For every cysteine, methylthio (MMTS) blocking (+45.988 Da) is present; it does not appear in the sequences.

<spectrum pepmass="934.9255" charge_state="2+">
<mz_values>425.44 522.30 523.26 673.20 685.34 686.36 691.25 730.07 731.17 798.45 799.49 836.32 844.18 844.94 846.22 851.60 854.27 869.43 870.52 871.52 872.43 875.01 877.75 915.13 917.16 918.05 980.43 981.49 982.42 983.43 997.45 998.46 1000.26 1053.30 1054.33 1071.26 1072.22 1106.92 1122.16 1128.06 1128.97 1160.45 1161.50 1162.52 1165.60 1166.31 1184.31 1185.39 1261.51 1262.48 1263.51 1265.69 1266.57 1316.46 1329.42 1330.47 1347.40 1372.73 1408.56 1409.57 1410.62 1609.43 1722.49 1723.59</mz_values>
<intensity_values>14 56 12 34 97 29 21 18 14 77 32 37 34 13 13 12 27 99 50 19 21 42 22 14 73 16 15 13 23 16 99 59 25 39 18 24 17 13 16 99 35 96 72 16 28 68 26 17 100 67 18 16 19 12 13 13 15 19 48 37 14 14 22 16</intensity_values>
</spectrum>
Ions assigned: 522.30 y4; 685.34 y5; 798.45 y6; 869.43 y7; 997.45 y8; 1160.45 y9; 1261.51 y10; 1408.56 y11; 872.43 b7; 1000.26 b8; 1071.26 b9; 1184.31 b10; 1347.40 b11; 1609.43 b13; 980.43 y8-NH3; 691.25 b6-H2O; 854.27 b7-H2O; 982.42 b8-H2O; 1053.30 b9-H2O; 1329.42 b11-H2O; 523.26 y4 M+1; 686.36 y5 M+1; 799.49 y6 M+1; 870.52 y7 M+1; 983.43 b8-H2O M+1; 998.46 y8 M+1; 1072.22 b9 M+1; 1161.50 y9 M+1; 1185.39 b10 M+1; 1262.48 y10 M+1; 1409.57 y11 M+1
Best match: EDSEFTYQALYDFIK (90%)
PTMs: none
Formula: C87H121N17O29
Calculated monoisotopic mass: 1867.8516 Da
Precursor mass error: -8.1 ppm
Explained intensity: 62%
Backbone bonds with an ion: 9 of 14
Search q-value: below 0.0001
Protein: Endoplasmic reticulum resident protein 29 (BEMITA_LOCUS688, A0A9P0A0Y6)
Location: 122-136
Protein's organism: Bemisia tabaci
Order not shown by the fragments: E1-E4, D12-F13, I14-K15

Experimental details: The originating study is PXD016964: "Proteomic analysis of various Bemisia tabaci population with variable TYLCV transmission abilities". The specimen is from Bemisia tabaci. Whole-body proteomes of nine laboratory-reared whitefly populations from two cryptic species (MEAM1 and MED) differing in their ability to transmit Tomato yellow leaf curl virus were compared. The aim was to find insect and bacterial symbiont proteins associated with efficient virus transmission, with three biological and three technical replicates per population. Conditions of this sample: material: whole adult insects; medium: cotton seedlings. enzyme=trypsin. Source instrument: LTQ Orbitrap Velos. Low-resolution MS/MS; allow 0.5 m/z on fragment masses.